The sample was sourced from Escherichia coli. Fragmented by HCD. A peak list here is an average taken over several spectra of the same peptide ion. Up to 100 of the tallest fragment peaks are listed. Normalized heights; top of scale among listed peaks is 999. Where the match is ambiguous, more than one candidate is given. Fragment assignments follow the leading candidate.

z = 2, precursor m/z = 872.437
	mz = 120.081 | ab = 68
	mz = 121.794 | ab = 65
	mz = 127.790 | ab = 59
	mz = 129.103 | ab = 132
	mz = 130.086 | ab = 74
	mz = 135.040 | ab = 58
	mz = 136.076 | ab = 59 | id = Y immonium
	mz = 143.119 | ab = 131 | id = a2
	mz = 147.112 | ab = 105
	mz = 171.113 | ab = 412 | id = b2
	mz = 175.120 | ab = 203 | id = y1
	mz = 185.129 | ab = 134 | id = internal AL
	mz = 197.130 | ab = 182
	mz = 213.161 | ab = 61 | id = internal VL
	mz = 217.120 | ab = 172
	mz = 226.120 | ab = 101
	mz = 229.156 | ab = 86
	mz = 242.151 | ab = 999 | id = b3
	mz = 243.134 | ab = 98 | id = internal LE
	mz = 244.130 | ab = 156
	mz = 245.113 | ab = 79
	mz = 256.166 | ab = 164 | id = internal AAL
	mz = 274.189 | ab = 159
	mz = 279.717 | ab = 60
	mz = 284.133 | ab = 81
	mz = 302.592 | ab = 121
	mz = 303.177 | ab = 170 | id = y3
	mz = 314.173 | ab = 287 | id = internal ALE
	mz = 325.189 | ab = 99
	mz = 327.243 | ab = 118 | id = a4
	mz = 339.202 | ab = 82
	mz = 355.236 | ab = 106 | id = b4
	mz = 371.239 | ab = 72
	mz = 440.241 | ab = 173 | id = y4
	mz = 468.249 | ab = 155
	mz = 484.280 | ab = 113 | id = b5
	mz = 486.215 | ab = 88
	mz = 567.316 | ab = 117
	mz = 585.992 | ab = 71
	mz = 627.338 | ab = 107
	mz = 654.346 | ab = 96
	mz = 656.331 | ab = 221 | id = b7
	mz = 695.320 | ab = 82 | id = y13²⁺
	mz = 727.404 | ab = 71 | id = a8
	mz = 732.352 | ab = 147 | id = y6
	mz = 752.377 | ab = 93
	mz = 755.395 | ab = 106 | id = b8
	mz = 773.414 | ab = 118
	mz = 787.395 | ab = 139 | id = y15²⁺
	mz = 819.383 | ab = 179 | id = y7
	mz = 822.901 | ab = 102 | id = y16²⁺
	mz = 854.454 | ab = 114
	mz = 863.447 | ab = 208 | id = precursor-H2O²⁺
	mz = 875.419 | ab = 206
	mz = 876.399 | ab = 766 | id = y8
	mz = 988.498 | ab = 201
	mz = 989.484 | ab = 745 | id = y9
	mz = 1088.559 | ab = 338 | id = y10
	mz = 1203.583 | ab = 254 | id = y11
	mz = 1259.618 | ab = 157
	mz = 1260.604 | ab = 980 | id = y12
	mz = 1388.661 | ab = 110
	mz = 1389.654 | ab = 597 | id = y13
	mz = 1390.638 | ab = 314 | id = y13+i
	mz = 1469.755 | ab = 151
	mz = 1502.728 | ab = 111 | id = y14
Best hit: VAALEGDVLGSYQ[Deamidated]HGAR, probability 99%
Monoisotopic mass: 1742.8588 Da
Explained intensity: 69%
Bonds covered: 14 of 16